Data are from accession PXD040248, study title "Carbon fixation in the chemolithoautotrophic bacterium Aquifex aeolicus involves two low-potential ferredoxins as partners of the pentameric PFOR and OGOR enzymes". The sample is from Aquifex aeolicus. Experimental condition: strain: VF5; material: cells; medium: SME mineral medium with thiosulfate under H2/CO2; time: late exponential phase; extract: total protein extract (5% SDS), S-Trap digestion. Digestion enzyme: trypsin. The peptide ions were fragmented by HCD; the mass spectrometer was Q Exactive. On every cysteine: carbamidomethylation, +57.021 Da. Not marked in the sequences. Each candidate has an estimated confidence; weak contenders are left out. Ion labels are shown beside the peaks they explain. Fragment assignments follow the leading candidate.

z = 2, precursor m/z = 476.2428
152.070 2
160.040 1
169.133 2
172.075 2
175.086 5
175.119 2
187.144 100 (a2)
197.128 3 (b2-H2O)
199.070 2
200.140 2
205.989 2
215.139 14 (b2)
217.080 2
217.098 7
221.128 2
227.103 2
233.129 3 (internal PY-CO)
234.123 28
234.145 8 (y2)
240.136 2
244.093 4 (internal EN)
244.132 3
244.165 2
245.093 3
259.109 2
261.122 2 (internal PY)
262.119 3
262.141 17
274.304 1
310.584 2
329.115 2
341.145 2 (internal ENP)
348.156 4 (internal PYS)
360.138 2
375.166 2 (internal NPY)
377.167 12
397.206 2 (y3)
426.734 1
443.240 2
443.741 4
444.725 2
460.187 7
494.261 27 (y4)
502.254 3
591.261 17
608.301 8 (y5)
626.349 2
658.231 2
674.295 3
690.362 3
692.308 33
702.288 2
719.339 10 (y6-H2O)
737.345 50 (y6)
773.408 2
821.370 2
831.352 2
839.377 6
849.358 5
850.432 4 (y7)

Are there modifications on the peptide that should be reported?
The answer is no.

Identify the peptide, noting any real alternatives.
1. TIENPYSK, probability 99%
Looks chimeric with: NFTDVDDK [z=2] - 262.119 b2, 262.141 y2, 377.167 y3, 591.261 y5, 692.308 y6, 839.377 y7